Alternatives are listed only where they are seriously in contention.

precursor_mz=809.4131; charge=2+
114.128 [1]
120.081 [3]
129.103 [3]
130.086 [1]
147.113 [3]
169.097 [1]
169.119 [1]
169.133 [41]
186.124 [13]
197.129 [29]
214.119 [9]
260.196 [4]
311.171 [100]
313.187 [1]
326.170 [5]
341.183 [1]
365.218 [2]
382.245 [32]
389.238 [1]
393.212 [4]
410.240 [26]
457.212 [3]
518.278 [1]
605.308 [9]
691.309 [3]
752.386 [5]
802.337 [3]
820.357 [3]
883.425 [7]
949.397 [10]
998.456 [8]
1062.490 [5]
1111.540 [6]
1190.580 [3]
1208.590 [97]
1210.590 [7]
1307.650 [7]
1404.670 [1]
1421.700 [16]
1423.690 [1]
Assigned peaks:
147.113: y1
260.196: y2
389.238: y3
518.278: y4
605.308: y5
752.386: y6
883.425: y7
998.456: y8
1111.540: y9
1208.590: y10
1307.650: y11
1421.700: y12
197.129: b2
311.171: b3
410.240: b4
129.103: y1-H2O
130.086: y1-NH3
1190.580: y10-H2O
1404.670: y12-NH3
393.212: b4-NH3
169.133: a2
382.245: a4
186.124: VN-CO internal
214.119: VN internal
313.187: VNV internal
326.170: PLD internal
457.212: PLDM internal
691.309: PLDMFS internal
120.081: immonium F
Assignment: PVNVPLDMFSEEIK
Posterior probability: 99%
PTMs: none
Formula: C73H116N16O23S
Calculated monoisotopic mass: 1616.8120 Da
Precursor error: -0.2 ppm
Intensity explained: 93%
Bond coverage: 12 of 13
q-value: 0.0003
Protein: Potassium voltage-gated channel subfamily A member 1 (Kcna1, P16388)
Position in protein: 105-118
Organism: Mus musculus
Precursor neutral mass: 1616.812 Da
Order not fixed by the main ion series: P1-V2

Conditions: The sample is from Mus musculus. Proteins were proteolysed with trypsin. MS instrument: Q Exactive.